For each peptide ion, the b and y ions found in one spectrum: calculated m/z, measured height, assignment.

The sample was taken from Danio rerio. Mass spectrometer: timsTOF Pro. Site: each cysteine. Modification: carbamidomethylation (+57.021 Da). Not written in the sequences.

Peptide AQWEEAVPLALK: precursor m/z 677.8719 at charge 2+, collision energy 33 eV
(200.103 9) "b2"
(331.234 10) "y3"
(386.182 39) "b3"
(444.318 21) "y4"
(541.371 100) "y5"
(640.439 30) "y6"
(644.267 22) "b5"
(711.476 35) "y7"
(715.305 50) "b6"
(840.519 18) "y8"
(969.562 43) "y9"
(1155.641 38) "y10"

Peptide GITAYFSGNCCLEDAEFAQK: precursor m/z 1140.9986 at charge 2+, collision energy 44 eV
(272.160 72) "b3"
(275.171 46) "y2"
(343.198 57) "b4"
(346.208 51) "y3"
(493.277 100) "y4"
(506.261 85) "b5"
(622.320 27) "y5"
(653.329 80) "b6"
(693.357 38) "y6"
(740.361 34) "b7"
(797.383 25) "b8"
(808.384 63) "y7"
(911.426 30) "b9"
(937.426 39) "y8"
(1050.510 14) "y9"
(1071.456 14) "b10"
(1370.572 35) "y11"
(1541.636 13) "y13"
(1628.668 28) "y14"

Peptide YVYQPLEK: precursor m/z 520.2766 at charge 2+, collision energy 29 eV
(263.139 21) "b2"
(276.155 14) "y2"
(389.239 17) "y3"
(426.202 3) "b3"
(486.292 100) "y4"
(554.261 14) "b4"
(614.351 16) "y5"
(651.314 4) "b5"
(777.414 51) "y6"
(876.483 14) "y7"

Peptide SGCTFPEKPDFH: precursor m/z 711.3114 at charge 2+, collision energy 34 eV
(303.145 100) "y2"
(305.091 40) "b3"
(406.139 79) "b4"
(515.225 88) "y4"
(553.208 34) "b5"
(643.320 88) "y5"
(650.260 12) "b6"
(772.362 30) "y6"
(779.303 36) "b7"
(869.415 54) "y7"
(1016.484 36) "y8"
(1117.531 22) "y9"
(1119.478 11) "b10"
(1266.546 49) "b11"

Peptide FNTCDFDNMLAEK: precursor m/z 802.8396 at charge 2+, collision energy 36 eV
(262.119 8) "b2"
(276.155 26) "y2"
(347.193 100) "y3"
(363.166 48) "b3"
(460.277 44) "y4"
(523.197 35) "b4"
(591.317 38) "y5"
(638.224 38) "b5"
(705.360 32) "y6"
(785.292 34) "b6"
(820.387 38) "y7"
(900.319 10) "b7"
(967.455 79) "y8"
(1014.362 9) "b8"
(1082.482 42) "y9"
(1145.403 17) "b9"
(1242.513 18) "y10"
(1258.487 34) "b10"
(1343.561 18) "y11"
(1457.604 32) "y12"

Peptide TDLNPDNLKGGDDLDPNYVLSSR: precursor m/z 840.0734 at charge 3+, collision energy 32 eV
(217.082 47) "b2"
(262.151 26) "y2"
(330.166 27) "b3"
(349.183 38) "y3"
(444.209 83) "b4"
(462.267 40) "y4"
(468.251 69) "y8 2+"
(525.764 57) "y9 2+"
(541.262 27) "b5"
(561.336 47) "y5"
(582.306 16) "y10 2+"
(620.794 22) "b12 2+"
(656.289 33) "b6"
(678.307 38) "b13 2+"
(724.399 46) "y6"
(725.844 31) "y13 2+"
(734.849 40) "b14 2+"
(754.355 57) "y14 2+"
(770.332 20) "b7"
(792.363 77) "b15 2+"
(818.402 33) "y15 2+"
(838.442 43) "y7"
(840.889 6) "b16 2+"
(874.944 43) "y16 2+"
(883.416 12) "b8"
(897.911 35) "b17 2+"
(931.966 23) "y17 2+"
(935.495 73) "y8"
(979.442 33) "b18 2+"
(989.479 7) "y18 2+"
(1011.511 12) "b9"
(1028.977 22) "b19 2+"
(1038.006 100) "y19 2+"
(1050.521 25) "y9"
(1068.532 5) "b10"
(1095.027 38) "y20 2+"
(1125.553 12) "b11"
(1129.035 8) "b21 2+"
(1151.569 7) "y21 2+"
(1163.605 5) "y10"
(1209.083 38) "y22 2+"
(1507.702 6) "y14"
(1583.718 15) "b15"

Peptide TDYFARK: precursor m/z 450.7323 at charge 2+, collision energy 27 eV
(217.082 48) "b2"
(303.214 36) "y2"
(374.251 47) "y3"
(380.145 19) "b3"
(521.319 7) "y4"
(527.214 17) "b4"
(684.383 100) "y5"
(754.352 9) "b6"
(799.410 42) "y6"

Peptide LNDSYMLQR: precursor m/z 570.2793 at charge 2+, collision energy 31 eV
(228.134 33) "b2"
(303.178 43) "y2"
(343.161 100) "b3"
(416.262 71) "y3"
(547.302 80) "y4"
(593.257 36) "b5"
(710.365 59) "y5"
(724.297 20) "b6"
(797.397 40) "y6"
(912.424 34) "y7"
(1026.467 38) "y8"

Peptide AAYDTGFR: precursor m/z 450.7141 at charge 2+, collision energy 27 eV
(306.145 2) "b3"
(322.187 5) "y2"
(379.209 39) "y3"
(421.172 13) "b4"
(480.257 89) "y4"
(595.283 100) "y5"
(758.347 45) "y6"
(829.384 18) "y7"

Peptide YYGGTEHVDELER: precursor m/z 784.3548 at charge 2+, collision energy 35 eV
(175.119 71) "y1"
(304.162 43) "y2"
(327.134 59) "b2"
(384.155 14) "b3"
(417.246 94) "y3"
(441.177 46) "b4"
(542.225 10) "b5"
(546.288 84) "y4"
(661.315 68) "y5"
(671.267 28) "b6"
(760.384 70) "y6"
(808.326 41) "b7"
(897.442 100) "y7"
(907.394 11) "b8"
(1022.421 24) "b9"
(1026.485 38) "y8"
(1127.533 46) "y9"
(1151.464 39) "b10"
(1184.554 26) "y10"
(1241.576 55) "y11"
(1264.548 25) "b11"

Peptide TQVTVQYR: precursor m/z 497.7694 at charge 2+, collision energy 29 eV
(230.114 14) "b2"
(329.182 11) "b3"
(338.182 10) "y2"
(430.230 7) "b4"
(466.241 35) "y3"
(565.309 22) "y4"
(666.357 86) "y5"
(765.425 100) "y6"
(893.484 6) "y7"

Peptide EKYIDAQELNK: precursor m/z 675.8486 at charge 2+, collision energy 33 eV
(258.145 11) "b2"
(261.156 10) "y2"
(374.240 30) "y3"
(421.208 100) "b3"
(503.282 27) "y4"
(534.292 20) "b4"
(631.341 3) "y5"
(649.319 22) "b5"
(702.378 28) "y6"
(720.356 7) "b6"
(817.405 45) "y7"
(848.415 11) "b7"
(930.489 46) "y8"
(977.457 7) "b8"
(1090.542 3) "b9"
(1093.552 15) "y9"
(1204.584 3) "b10"
(1221.647 6) "y10"

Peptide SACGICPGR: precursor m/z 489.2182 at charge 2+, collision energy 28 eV
(319.107 12) "b3"
(329.193 75) "y3"
(376.129 35) "b4"
(489.224 100) "y4"
(602.308 14) "y5"
(649.243 11) "b6"
(659.329 11) "y6"
(819.360 24) "y7"
(890.397 2) "y8"